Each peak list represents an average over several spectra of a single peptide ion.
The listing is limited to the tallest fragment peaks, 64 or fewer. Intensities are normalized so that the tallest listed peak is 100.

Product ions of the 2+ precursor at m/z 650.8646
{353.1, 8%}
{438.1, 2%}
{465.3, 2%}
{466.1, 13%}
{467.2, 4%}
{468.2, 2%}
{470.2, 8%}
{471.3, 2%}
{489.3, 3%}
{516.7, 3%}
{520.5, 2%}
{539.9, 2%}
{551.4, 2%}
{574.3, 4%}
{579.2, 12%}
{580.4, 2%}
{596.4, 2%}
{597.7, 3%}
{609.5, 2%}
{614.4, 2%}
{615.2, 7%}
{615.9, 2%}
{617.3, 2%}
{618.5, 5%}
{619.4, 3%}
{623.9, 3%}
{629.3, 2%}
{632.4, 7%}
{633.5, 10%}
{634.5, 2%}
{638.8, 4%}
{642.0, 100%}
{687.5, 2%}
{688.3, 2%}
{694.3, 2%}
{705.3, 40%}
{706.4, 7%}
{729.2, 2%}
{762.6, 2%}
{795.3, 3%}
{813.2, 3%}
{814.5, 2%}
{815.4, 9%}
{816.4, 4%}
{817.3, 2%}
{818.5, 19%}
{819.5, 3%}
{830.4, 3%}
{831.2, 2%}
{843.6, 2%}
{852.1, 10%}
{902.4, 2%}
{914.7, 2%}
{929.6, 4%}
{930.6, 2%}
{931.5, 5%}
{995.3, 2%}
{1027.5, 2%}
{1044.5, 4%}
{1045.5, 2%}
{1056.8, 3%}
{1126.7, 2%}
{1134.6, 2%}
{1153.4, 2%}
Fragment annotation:
- 489.3: y4
- 705.3: y6 +SE
- 818.5: y7 +I
- 931.5: y8 +L
- 1044.5: y9 +L
- 596.4: b5
- 688.3: y6-NH3
- 1027.5: y9-NH3
- 353.1: b3-NH3
- 465.3: b4-H2O
- 579.2: b5-NH3
- 466.1: b4-NH3 or y8^2
- 642.0: parent-H2O^2
- 706.4: y6+i
- 819.5: y7+i
- 1045.5: y9+i
First choice: QQLLISENSLR
Probability: 99%
Chemical formula: C55H97N17O19; Monoisotopic mass: 1299.7147 Da; Explained intensity: 60%; Protein's organism: Schizosaccharomyces pombe; Order not fixed by the main ion series: S6-E7, N8-R11

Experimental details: Taxonomy: Schizosaccharomyces pombe. Peptide fragmentation: CID. Fragment tolerance: 0.5 m/z.